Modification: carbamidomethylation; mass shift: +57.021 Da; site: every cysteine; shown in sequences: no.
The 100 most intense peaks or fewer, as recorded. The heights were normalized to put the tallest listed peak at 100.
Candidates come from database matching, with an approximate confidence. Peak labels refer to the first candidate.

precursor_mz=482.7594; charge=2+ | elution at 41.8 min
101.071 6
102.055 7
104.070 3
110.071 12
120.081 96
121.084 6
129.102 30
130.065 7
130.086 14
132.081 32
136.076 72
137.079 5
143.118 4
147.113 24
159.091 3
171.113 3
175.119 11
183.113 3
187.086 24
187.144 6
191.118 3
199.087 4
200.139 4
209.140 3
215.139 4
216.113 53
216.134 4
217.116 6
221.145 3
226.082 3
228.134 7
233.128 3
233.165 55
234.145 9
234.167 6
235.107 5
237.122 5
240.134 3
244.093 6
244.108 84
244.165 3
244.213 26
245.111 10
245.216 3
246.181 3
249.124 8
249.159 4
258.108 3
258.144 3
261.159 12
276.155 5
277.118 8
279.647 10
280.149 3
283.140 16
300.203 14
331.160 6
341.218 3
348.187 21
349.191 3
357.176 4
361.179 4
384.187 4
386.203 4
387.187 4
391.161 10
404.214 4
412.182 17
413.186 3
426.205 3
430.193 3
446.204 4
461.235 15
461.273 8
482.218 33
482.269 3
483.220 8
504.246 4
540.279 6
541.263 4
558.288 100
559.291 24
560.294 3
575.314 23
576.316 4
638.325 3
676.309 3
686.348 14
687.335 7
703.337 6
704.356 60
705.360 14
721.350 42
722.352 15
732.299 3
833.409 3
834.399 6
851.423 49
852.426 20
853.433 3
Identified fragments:
| m/z | ion |
|---|---|
| 147.113 | y1 +K |
| 234.145 | y2 +S |
| 348.187 | y3 +N |
| 461.273 | y4 +L |
| 575.314 | y5 +N |
| 704.356 | y6 +E |
| 851.423 | y7 +F |
| 261.159 | b2 +IF |
| 504.246 | b4 +EN |
| 129.102 | y1-H2O |
| 130.086 | y1-NH3 |
| 216.134 | y2-H2O |
| 331.160 | y3-NH3 |
| 558.288 | y5-NH3 |
| 279.647 | y5-NH3 2+ |
| 686.348 | y6-H2O |
| 687.335 | y6-NH3 |
| 833.409 | y7-H2O |
| 834.399 | y7-NH3 |
| 233.165 | a2 |
| 200.139 | internal NL-CO |
| 226.082 | internal EN-H2O |
| 228.134 | internal NL |
| 244.093 | internal EN |
| 249.124 | internal FE-CO |
| 277.118 | internal FE |
| 357.176 | internal ENL |
| 391.161 | internal FEN |
| 102.055 | Imm-E |
| 120.081 | Imm-F |
| 121.084 | Imm-F 13C |
| 234.167 | a2 13C |
| 280.149 | y5-NH3 2+ 13C |
| 349.191 | y3 13C |
| 559.291 | y5-NH3 13C |
| 560.294 | y5-NH3 13C2 |
| 576.316 | y5 13C |
| 705.360 | y6 13C |
| 852.426 | y7 13C |
| 853.433 | y7 13C2 |
Proposed sequence: IFENLNSK
ID confidence: very strong, 99%
Close rivals: none found
Modifications: none
Formula: C43H69N11O14
Explained intensity: 52%
From protein: Molybdenum cofactor sulfurase putative (EHI_194600, C4LZX1)

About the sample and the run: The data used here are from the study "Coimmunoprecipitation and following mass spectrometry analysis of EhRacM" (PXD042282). Origin (species): Entamoeba histolytica HM-1:IMSS. Sample conditions: strain: HM-1:IMSS; material: trophozoites; genotype: empty vector (pEhEx-HA mock); treatment: DSP crosslinking; medium: BIS medium; extract: anti-HA co-immunoprecipitation eluate. Cleavage enzyme: trypsin. Instrument of acquisition: Orbitrap Fusion Lumos.